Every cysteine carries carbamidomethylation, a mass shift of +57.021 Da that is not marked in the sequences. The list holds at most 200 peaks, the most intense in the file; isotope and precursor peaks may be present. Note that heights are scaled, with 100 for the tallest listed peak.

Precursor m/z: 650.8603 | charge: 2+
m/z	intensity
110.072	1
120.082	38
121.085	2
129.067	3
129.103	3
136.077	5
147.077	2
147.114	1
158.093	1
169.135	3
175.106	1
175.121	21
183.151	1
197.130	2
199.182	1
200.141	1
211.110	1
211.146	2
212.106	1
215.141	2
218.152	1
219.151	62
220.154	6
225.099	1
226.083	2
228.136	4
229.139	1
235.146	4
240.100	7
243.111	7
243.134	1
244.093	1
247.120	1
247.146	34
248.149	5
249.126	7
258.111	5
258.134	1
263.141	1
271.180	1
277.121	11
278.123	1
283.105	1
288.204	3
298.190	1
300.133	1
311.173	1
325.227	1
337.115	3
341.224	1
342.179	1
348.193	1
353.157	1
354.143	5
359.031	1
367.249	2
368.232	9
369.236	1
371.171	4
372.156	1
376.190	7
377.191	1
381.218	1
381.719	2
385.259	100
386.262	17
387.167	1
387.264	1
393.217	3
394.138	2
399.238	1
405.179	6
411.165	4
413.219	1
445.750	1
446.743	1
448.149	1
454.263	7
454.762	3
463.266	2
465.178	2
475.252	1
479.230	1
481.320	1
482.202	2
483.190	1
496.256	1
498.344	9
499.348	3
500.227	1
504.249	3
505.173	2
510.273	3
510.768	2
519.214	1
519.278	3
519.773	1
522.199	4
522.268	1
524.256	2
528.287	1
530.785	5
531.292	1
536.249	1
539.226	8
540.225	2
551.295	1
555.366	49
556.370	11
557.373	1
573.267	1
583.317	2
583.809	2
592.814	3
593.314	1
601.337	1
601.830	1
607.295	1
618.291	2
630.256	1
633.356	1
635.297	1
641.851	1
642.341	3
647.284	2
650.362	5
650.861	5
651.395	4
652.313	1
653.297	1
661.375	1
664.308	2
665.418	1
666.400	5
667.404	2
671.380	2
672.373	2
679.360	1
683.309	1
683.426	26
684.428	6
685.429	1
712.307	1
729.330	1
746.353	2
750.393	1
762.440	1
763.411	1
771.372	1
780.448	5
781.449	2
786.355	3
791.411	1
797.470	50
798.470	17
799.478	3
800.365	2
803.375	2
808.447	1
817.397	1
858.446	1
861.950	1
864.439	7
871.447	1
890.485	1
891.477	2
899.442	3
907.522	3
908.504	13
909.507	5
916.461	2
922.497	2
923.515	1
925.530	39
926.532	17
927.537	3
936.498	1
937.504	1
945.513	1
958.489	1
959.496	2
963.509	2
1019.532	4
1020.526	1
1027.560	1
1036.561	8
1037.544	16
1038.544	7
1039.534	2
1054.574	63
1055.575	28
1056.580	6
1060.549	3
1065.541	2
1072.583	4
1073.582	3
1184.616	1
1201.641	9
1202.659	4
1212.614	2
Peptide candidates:
1. VFEQNQGLPLR	99%
Molecular formula: C58H93N17O17; Theoretical neutral mass: 1299.6935 Da; Protein match: Amine oxidase [copper-containing] 3 (AOC3, Q16853); Protein positions: 431-441; Protein's organism: Homo sapiens; Observed mass: 1299.706 Da; Order taken from the database: none
Assignments: 120.082: imm F | 121.085: imm F M+1 | 158.093: y(1)-NH3 | 175.121: y(1) | 183.151: int LP-CO | 211.146: int LP | 219.151: a(2) | 220.154: a(2) M+1 | 240.100: int EQ-H2O | 243.111: int QN | 247.146: b(2) | 248.149: b(2) M+1 | 249.126: int FE-CO | 258.111: int EQ | 271.180: y(2)-NH3 | 277.121: int FE | 278.123: int FE M+1 | 288.204: y(2) | 300.133: int NQG | 348.193: a(3) | 354.143: int EQN-H2O | 367.249: y(3)-H2O | 368.232: y(3)-NH3 | 369.236: y(3)-NH3 M+1 | 371.171: int QNQ | 372.156: int EQN | 376.190: b(3) | 377.191: b(3) M+1 | 385.259: y(3) | 386.262: y(3) M+1 | 387.167: int FEQ-H2O | 387.264: y(3) M+2 | 399.238: y(7)^2+ | 405.179: int FEQ | 413.219: int NQGL | 463.266: y(8)^2+ | 481.320: y(4)-NH3 | 498.344: y(4) | 499.348: y(4) M+1 | 504.249: b(4) | 519.278: y(9)-NH3^2+ | 555.366: y(5) | 556.370: y(5) M+1 | 557.373: y(5) M+2 | 592.814: y(10)-NH3^2+ | 593.314: y(10)-NH3^2+ M+1 | 618.291: b(5) | 641.851: parent-H2O^2+ | 642.341: parent-NH3^2+ | 650.861: parent^2+ | 666.400: y(6)-NH3 | 667.404: y(6)-NH3 M+1 | 683.426: y(6) | 684.428: y(6) M+1 | 685.429: y(6) M+2 | 729.330: b(6)-NH3 | 746.353: b(6) | 780.448: y(7)-NH3 | 781.449: y(7)-NH3 M+1 | 786.355: b(7)-NH3 | 797.470: y(7) | 798.470: y(7) M+1 | 799.478: y(7) M+2 | 803.375: b(7) | 908.504: y(8)-NH3 | 909.507: y(8)-NH3 M+1 | 916.461: b(8) | 925.530: y(8) | 926.532: y(8) M+1 | 927.537: y(8) M+2 | 1036.561: y(9)-H2O | 1037.544: y(9)-NH3 | 1038.544: y(9)-NH3 M+1 | 1054.574: y(9) | 1055.575: y(9) M+1 | 1056.580: y(9) M+2 | 1184.616: y(10)-NH3 | 1201.641: y(10)

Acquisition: The sample was sourced from Homo sapiens. Fragmentation method: HCD.